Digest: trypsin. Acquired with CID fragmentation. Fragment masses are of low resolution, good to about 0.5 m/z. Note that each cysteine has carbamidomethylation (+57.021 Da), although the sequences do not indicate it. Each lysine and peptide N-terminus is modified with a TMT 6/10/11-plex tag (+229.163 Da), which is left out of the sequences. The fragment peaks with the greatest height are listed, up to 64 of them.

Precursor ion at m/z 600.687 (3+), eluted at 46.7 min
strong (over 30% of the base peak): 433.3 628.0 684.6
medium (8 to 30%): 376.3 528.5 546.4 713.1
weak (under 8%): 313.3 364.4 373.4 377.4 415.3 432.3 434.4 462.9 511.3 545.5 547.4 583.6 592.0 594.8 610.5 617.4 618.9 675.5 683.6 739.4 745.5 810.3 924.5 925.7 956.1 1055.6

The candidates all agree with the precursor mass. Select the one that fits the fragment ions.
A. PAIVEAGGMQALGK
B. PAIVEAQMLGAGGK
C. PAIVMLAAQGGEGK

Final answer: A, PAIVEAGGMQALGK.

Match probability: 99%
Fragment ions: y1 = 376.3; y2 = 433.3; y3 = 546.4; y4 = 617.4; b8 = 924.5; b8^2 = 462.9; b9 = 1055.6; b9^2 = 528.5; b11^2 = 628.0; b12^2 = 684.6; b13^2 = 713.1; y2-18 = 415.3; b11-18^2 = 618.9; b12-18^2 = 675.5; y1 isotope = 377.4; y3 isotope = 547.4; b8 isotope = 925.7